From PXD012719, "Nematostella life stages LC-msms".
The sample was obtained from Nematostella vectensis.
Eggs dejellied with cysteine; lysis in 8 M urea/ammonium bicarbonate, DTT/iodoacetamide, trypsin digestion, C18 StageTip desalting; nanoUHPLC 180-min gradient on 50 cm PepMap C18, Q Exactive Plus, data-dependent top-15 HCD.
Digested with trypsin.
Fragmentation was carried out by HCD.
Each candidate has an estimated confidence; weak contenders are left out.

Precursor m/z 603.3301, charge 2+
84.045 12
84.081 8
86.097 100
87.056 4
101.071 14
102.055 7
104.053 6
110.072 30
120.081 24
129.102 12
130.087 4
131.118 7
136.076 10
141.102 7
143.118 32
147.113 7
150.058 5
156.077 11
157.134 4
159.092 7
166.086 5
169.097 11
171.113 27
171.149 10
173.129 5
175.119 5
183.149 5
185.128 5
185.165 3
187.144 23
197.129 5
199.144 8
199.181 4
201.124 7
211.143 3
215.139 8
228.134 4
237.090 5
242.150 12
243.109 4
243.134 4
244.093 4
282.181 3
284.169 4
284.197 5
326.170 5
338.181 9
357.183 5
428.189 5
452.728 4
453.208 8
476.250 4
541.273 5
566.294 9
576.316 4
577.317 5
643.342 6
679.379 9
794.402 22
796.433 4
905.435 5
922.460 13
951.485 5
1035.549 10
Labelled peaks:
mz,ion
338.181,y2+
453.208,y3+
566.294,y4+
679.379,y5+
794.402,y6+
922.460,y7+
1035.549,y8+
171.113,b2+
284.197,b3+
905.435,y7-NH3+
452.728,y7-H2O++
143.118,a2+
242.150,int LQ
244.093,int QD
84.045,Q-NH3 immonium
86.097,L/I immonium
101.071,Q immonium
136.076,Y immonium
Proposed peptide: AVLQDLLDRY [99%]
Modified residues: none | Molecular formula: C54H88N14O17 | Theoretical neutral mass: 1204.6452 Da | Share of listed intensity explained: 49% | Bond coverage: 7 of 9 | Precursor neutral mass: 1204.646 Da